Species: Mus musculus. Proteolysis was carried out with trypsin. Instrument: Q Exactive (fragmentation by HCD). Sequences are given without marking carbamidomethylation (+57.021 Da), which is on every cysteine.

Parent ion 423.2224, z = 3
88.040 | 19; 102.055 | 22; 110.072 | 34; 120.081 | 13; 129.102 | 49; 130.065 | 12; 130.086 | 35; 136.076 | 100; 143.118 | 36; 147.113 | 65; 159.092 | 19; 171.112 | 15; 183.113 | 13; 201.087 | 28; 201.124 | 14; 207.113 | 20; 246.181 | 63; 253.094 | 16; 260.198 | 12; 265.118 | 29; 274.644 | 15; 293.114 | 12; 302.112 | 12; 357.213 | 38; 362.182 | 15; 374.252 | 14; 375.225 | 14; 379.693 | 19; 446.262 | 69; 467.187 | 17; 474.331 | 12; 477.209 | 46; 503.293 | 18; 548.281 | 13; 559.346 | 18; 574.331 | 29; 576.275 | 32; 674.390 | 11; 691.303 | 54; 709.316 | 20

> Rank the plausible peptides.
ELHDVDLAEVK
Est. probability: 99%
Lower-ranked matches: none close

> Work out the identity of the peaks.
{"147.113": "y1", "246.181": "y2", "375.225": "y3", "446.262": "y4", "559.346": "y5", "709.316": "b6", "129.102": "y1-H2O", "130.086": "y1-NH3", "357.213": "y3-H2O", "362.182": "b3-H2O", "477.209": "b4-H2O", "576.275": "b5-H2O", "691.303": "b6-H2O", "102.055": "a1", "201.087": "internal AE", "253.094": "internal HD", "467.187": "internal HDVD", "88.040": "immonium D", "110.072": "immonium H"}

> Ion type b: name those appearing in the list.
b6.

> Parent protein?
Protein NDRG1 (Ndrg1, Q62433), residues 4 to 14.